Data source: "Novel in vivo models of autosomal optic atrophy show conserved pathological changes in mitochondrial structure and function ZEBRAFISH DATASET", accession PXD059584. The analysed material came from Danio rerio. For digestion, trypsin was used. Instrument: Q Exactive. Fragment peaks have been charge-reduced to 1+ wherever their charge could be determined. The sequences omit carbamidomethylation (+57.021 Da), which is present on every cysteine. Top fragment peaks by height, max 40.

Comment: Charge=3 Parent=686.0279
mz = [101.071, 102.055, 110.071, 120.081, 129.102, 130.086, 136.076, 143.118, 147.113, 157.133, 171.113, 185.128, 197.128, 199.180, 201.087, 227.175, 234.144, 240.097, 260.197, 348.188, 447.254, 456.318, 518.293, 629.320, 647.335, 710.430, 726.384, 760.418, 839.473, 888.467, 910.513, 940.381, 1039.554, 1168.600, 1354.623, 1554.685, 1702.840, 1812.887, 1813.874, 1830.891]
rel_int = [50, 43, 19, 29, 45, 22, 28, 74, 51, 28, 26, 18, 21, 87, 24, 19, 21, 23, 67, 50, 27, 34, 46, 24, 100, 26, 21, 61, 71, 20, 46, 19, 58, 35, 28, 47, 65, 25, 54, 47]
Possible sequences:
  LAQRLQEAEEQIEAVNSK - 99%
Modified residues: none | Error: +1.1 ppm | Share of listed intensity explained: 59% | Bonds covered: 13 of 17 | Neutral mass: 2055.062 Da
Peak identities:
101.071 Imm-Q
102.055 Imm-E
129.102 y1-H2O
130.086 y1-NH3
143.118 internal AV-CO
147.113 y1
157.133 a2
171.113 internal AV
185.128 b2
201.087 internal EA
234.144 y2
348.188 y3
447.254 y4
518.293 y5
629.320 y6-H2O
647.335 y6
710.430 b6
760.418 y7
839.473 b7
910.513 b8
1039.554 b9
1168.600 b10